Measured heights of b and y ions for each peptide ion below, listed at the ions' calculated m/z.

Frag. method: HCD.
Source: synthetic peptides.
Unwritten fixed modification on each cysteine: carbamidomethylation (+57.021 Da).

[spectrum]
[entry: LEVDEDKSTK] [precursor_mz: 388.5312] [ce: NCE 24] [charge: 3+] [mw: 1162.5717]
# mass/charge;Abund;annotation
147.113;0.070;y1
232.147;0.020;y4(2+)
243.134;0.280;b2
248.160;0.010;y2
289.661;0.060;y5(2+)
335.193;0.080;y3
354.182;0.060;y6(2+)
411.696;0.230;y7(2+)
457.229;0.030;b4
461.230;1.000;y8(2+)
463.287;0.070;y4
525.751;0.570;y9(2+)
578.314;0.110;y5
707.357;0.140;y6
822.384;0.380;y7

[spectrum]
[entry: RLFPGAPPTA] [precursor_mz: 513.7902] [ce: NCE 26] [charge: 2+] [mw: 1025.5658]
# mass/charge;Abund;annotation
288.155;0.060;y3
321.690;0.030;b6(2+)
370.216;0.070;b7(2+)
385.208;0.520;y4
417.261;0.060;b3
469.266;0.020;b9(2+)
571.335;0.040;b5
610.320;0.040;y7
642.372;1.000;b6
739.425;0.040;b7

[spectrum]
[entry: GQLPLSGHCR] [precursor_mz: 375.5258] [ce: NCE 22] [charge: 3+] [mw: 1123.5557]
# mass/charge;Abund;annotation
186.087;0.350;b2
299.171;0.050;b3
308.635;0.040;y5(2+)
335.150;0.010;y2
365.177;0.060;y6(2+)
413.703;1.000;y7(2+)
470.245;0.450;y8(2+)
472.209;0.020;y3
529.230;0.050;y4
616.262;0.260;y5
729.346;0.100;y6
826.399;0.020;y7

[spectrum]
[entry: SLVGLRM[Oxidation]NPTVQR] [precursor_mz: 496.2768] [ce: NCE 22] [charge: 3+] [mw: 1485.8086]
# mass/charge;Abund;annotation
175.119;0.010;y1
201.123;0.290;b2
300.192;0.050;b3
300.677;0.050;y5(2+)
402.246;0.030;y3
503.294;0.020;y4
509.267;0.030;y8(2+)
565.809;0.040;y9(2+)
594.319;0.620;y10(2+)
600.346;0.040;y5
643.854;1.000;y11(2+)
887.477;0.020;b8

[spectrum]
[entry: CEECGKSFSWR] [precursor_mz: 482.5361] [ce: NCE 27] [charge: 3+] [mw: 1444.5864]
# mass/charge;Abund;annotation
175.119;0.070;y1
224.619;0.020;y3(2+)
290.081;0.250;b2
298.153;0.020;y4(2+)
341.669;0.030;y5(2+)
361.198;0.080;y2
382.639;0.040;b6(2+)
405.716;0.050;y6(2+)
419.123;0.110;b3
426.155;0.040;b7(2+)
434.227;0.200;y7(2+)
448.230;0.440;y3
514.243;0.520;y8(2+)
578.764;1.000;y9(2+)
579.154;0.030;b4
595.299;0.250;y4
636.175;0.050;b5
643.285;0.500;y10(2+)
682.331;0.570;y5
764.270;0.020;b6
810.426;0.030;y6
867.447;0.070;y7

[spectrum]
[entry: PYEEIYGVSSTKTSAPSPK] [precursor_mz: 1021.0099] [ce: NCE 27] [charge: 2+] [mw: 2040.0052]
# mass/charge;Abund;annotation
244.166;0.290;y2
261.123;0.180;b2
331.198;0.050;y3
390.166;0.300;b3
428.250;0.310;y4
499.287;0.080;y5
519.209;0.790;b4
586.320;0.070;y6
632.293;0.510;b5
687.367;0.140;y7
705.367;0.060;y14(2+)
761.909;0.060;y15(2+)
795.356;0.270;b6
815.462;0.070;y8
826.430;0.080;y16(2+)
852.377;0.160;b7
890.952;0.190;y17(2+)
916.510;0.090;y9
951.446;0.200;b8
972.483;0.060;y18(2+)
1003.542;0.230;y10
1038.478;0.070;b9
1090.574;0.850;y11
1189.642;0.220;y12
1246.664;0.850;y13
1409.727;1.000;y14
1455.700;0.050;b13
1522.811;0.220;y15
1613.769;0.150;b15
1651.854;0.090;y16
1780.896;0.030;y17
1797.854;0.060;b17

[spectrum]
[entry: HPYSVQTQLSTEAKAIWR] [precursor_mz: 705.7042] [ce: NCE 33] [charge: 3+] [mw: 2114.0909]
# mass/charge;Abund;annotation
175.119;0.340;y1
235.119;0.640;b2
356.674;0.060;b6(2+)
361.198;0.190;y2
407.198;0.060;b7(2+)
474.282;0.150;y3
485.214;0.060;b4
487.775;0.090;y8(2+)
531.291;0.190;y9(2+)
545.319;0.630;y4
571.285;0.080;b10(2+)
584.283;0.230;b5
587.833;0.100;y10(2+)
673.414;0.330;y5
712.341;0.310;b6
744.452;0.630;y6
766.415;0.150;y13(2+)
813.389;0.140;b7
815.949;0.050;y14(2+)
859.465;0.190;y15(2+)
873.494;0.390;y7
940.997;0.110;y16(2+)
941.448;0.300;b8
974.542;0.440;y8
989.523;0.150;y17(2+)
1061.574;1.000;y9
1174.658;0.430;y10
1302.716;0.090;y11
1403.764;0.160;y12
1531.823;0.060;y13

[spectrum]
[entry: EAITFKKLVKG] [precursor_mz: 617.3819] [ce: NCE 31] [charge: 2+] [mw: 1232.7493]
# mass/charge;Abund;annotation
201.087;0.880;b2
204.134;1.000;y2
303.203;0.170;y3
314.171;0.350;b3
415.219;0.150;b4
416.287;0.080;y4
460.800;0.480;y8(2+)
517.342;0.680;y9(2+)
544.382;0.230;y5
552.861;0.350;y10(2+)
579.866;0.710;b10(2+)
672.477;0.300;y6
690.382;0.110;b6
818.477;0.090;b7
819.545;0.330;y7
920.593;0.720;y8
931.561;0.180;b8
1030.630;0.450;b9
1033.677;0.080;y9